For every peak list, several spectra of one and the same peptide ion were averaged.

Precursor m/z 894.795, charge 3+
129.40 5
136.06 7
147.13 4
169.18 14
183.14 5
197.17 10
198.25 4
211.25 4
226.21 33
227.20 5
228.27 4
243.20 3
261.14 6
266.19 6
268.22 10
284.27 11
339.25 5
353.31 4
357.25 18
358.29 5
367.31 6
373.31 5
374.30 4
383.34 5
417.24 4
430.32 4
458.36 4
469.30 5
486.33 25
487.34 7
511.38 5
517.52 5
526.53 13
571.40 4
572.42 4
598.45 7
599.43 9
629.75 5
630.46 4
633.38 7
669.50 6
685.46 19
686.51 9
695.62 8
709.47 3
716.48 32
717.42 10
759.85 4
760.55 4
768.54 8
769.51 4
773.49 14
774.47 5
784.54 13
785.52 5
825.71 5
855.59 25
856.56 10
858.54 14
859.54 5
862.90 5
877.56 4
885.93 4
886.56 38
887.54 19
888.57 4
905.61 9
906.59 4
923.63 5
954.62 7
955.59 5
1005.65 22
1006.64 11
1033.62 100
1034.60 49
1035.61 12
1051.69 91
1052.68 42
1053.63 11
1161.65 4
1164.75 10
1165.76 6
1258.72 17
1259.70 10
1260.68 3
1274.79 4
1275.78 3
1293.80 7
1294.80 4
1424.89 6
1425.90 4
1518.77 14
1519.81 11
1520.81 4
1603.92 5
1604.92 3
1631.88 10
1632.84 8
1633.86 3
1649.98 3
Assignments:
147.13 y1
211.25 b2-NH3
284.27 y2
339.25 b3-H2O
357.25 b3
358.29 b3 isotope
383.34 y3
511.38 y4
526.53 y10²⁺
598.45 y5
685.46 y6
686.51 y6 isotope
695.62 b12²⁺
716.48 b6
717.42 b6 isotope
773.49 b7
774.47 b7 isotope
784.54 y7
785.52 y7 isotope
825.71 y15²⁺
855.59 y8
856.56 y8 isotope
858.54 a8
886.56 b8
887.54 b8 isotope
905.61 b16-H2O²⁺
954.62 y9
1005.65 a9
1033.62 b9
1034.60 b9 isotope
1051.69 y10
1052.68 y10 isotope
1164.75 y11
1165.76 y11 isotope
1258.72 b11
1259.70 b11 isotope
1293.80 y12
1294.80 y12 isotope
1424.89 y13
1425.90 y13 isotope
1518.77 b13
1519.81 b13 isotope
1631.88 b14
1632.84 b14 isotope
1649.98 y15
Proposed sequence: RAEPFDGIFPQMELPVAVSSQVHK, probability 0.99
Mods: none
Chemical formula: C121H188N32O35S
Calculated mass: 2681.3636 Da
Explained intensity: 68%
Bonds covered: 18 of 23

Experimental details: The sample derives from Zea mays. Method used for fragmentation: HCD. Fragment tolerance: 0.5 m/z.